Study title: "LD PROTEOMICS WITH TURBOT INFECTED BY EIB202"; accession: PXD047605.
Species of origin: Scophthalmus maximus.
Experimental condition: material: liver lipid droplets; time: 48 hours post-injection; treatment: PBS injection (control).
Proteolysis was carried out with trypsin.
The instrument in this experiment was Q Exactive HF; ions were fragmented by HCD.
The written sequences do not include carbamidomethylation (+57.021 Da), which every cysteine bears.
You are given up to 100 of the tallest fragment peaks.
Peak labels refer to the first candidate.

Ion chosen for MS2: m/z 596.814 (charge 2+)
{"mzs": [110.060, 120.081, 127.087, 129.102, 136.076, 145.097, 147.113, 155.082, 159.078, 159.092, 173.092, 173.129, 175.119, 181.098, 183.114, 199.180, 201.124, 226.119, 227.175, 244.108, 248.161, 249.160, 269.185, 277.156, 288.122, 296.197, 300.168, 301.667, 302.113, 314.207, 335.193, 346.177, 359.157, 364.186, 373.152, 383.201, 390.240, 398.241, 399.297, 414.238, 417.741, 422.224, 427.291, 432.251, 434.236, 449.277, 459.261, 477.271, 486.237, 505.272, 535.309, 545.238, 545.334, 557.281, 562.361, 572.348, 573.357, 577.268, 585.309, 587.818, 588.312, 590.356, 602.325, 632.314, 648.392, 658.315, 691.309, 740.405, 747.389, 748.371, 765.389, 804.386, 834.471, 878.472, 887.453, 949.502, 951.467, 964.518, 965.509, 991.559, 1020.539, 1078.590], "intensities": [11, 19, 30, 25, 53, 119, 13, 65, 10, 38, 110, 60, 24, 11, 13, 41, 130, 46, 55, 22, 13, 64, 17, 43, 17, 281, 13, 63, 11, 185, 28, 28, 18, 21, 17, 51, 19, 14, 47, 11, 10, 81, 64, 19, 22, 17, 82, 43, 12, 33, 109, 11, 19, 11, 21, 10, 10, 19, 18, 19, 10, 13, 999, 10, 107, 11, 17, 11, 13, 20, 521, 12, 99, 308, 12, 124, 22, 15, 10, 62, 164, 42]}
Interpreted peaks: y1 +K = 147.113 | y2 +T = 248.161 | y3 +S = 335.193 | y4 +S = 422.224 | y5 +L = 535.309 | y6 +L = 648.392 | y7 +W = 834.471 | y7++ = 417.741 | y8 +D = 949.502 | y9 +A = 1020.539 | b2 +AT = 173.092 | b4 +AD = 359.157 | b5 +W = 545.238 | b6 +L = 658.315 | y1-H2O = 129.102 | b2-H2O = 155.082 | b3-H2O = 226.119 | a2 = 145.097 | int. LLS-H2O = 296.197 | int. LLS = 314.207 | int. ADW = 373.152 | int. ADWL = 486.237 | imm(W) = 159.092
Peptide: ATADWLLSSTK (high)
Molecular formula: C53H85N13O18 | Calculated mass: 1191.6136 Da | Neutral mass: 1191.613 Da